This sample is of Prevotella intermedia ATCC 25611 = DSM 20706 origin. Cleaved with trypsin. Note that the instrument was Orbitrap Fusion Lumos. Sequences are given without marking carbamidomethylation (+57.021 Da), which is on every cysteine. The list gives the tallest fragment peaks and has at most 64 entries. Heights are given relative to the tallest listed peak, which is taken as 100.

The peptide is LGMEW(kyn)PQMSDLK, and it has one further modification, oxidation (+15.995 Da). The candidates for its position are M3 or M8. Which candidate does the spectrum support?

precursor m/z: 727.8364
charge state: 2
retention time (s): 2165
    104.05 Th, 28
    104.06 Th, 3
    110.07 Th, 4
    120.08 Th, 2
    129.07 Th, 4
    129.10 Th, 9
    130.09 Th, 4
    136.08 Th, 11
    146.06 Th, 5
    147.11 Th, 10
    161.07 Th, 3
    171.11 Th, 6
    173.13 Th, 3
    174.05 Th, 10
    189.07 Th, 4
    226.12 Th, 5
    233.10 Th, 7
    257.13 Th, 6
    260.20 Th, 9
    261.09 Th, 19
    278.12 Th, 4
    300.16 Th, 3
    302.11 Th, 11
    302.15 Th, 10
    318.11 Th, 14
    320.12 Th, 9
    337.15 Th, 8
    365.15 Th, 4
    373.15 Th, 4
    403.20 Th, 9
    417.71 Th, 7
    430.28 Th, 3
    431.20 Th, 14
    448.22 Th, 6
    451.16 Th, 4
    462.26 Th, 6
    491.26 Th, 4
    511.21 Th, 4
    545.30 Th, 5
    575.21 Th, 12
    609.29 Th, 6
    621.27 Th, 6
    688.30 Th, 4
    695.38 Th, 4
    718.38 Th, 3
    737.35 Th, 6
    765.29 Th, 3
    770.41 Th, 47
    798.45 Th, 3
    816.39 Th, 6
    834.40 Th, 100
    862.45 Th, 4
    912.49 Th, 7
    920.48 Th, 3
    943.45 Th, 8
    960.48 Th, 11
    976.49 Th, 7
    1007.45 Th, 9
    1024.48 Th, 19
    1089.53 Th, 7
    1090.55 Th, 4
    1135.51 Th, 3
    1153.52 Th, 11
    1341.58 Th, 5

The modification is placed on M8, which gives LGMEW(kyn)PQM(ox)SDLK. Putting the modification on M8 matches b4 at 431.20, y7 at 834.40 and y8 at 1024.48; putting it on M3 does not.

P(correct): 90%
Fragment matches: 104.05: immonium M; 129.10: y1-H2O; 130.09: y1-NH3; 147.11: y1; 161.07: GM-CO internal; 171.11: b2; 189.07: GM internal; 226.12: PQ internal; 233.10: ME-CO internal; 260.20: y2; 261.09: ME internal; 302.11: EW(kyn)-H2O internal; 302.15: b3; 318.11: GME internal; 320.12: EW(kyn) internal; 373.15: PQM(ox) internal; 403.20: a4; 417.71: y7++; 431.20: b4; 451.16: MEW(kyn) internal; 462.26: y4; 545.30: y5-CH4SO; 575.21: PQM(ox)SD internal; 609.29: y5; 621.27: b5; 688.30: PQM(ox)SDL internal; 737.35: y6; 770.41: y7-CH4SO; 816.39: y7-H2O; 834.40: y7; 960.48: y8-CH4SO; 1007.45: y8-NH3; 1024.48: y8; 1089.53: y9-CH4SO; 1135.51: y9-H2O; 1153.52: y9; 1341.58: y11